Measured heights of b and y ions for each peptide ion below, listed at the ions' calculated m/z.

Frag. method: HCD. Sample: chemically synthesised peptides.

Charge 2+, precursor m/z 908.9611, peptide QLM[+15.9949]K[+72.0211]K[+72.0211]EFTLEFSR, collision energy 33
175.119 : 55.0 y1
242.150 : 18.9 b2
262.151 : 10.8 y2
389.185 : 46.2 b3
409.219 : 36.2 y3
538.262 : 34.0 y4
583.792 : 6.6 b8^2
651.346 : 29.2 y5
714.872 : 5.4 y10^2
752.394 : 53.3 y6
778.389 : 16.3 b11^2
899.462 : 65.5 y7
1028.505 : 100.0 y8
1166.576 : 8.3 b8
1228.621 : 78.2 y9
1428.737 : 40.9 y10
1575.772 : 9.9 y11

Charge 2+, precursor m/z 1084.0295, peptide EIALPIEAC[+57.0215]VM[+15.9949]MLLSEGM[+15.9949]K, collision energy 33
147.113 : 21.1 y1
243.134 : 79.3 b2
294.148 : 11.1 y2
314.171 : 100.0 b3
351.170 : 15.2 y3
524.308 : 9.7 b5
567.244 : 32.3 y5
680.328 : 19.7 y6
793.412 : 10.0 y7
924.453 : 16.0 y8
1071.488 : 25.1 y9
1170.557 : 31.9 y10

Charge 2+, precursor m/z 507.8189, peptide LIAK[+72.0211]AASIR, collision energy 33
175.119 : 18.7 y1
227.175 : 17.7 b2
288.203 : 2.8 y2
298.213 : 2.5 b3
359.216 : 5.9 y6^2
375.235 : 5.5 y3
394.735 : 3.9 y7^2
446.272 : 13.2 y4
451.277 : 1.1 y8^2
517.309 : 43.0 y5
717.425 : 21.4 y6
788.462 : 100.0 y7
901.547 : 5.9 y8

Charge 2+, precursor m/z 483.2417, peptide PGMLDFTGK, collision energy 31
147.113 : 55.9 y1
155.081 : 77.3 b2
204.134 : 35.3 y2
286.122 : 27.2 b3
305.182 : 28.4 y3
399.206 : 5.1 b4
406.205 : 0.9 y7^2
452.250 : 32.0 y4
514.233 : 19.3 b5
567.277 : 46.2 y5
661.301 : 3.2 b6
680.361 : 32.6 y6
762.349 : 0.8 b7
811.402 : 27.0 y7
868.423 : 100.0 y8

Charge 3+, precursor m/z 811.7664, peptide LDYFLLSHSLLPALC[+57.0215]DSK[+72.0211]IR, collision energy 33
175.119 : 40.4 y1
229.118 : 24.2 b2
288.203 : 17.8 y2
392.182 : 19.7 b3
488.319 : 10.9 y3
495.258 : 7.0 b8^2
538.774 : 5.7 b9^2
539.250 : 16.0 b4
575.351 : 100.0 y4
595.316 : 1.7 b10^2
652.334 : 17.7 b5
690.378 : 88.8 y5
700.385 : 1.4 b12^2
765.418 : 9.0 b6
989.509 : 20.9 b8
1076.541 : 78.1 b9
1103.090 : 10.7 y18^2
1189.625 : 66.5 b10
1302.709 : 76.0 b11
1470.799 : 10.1 b13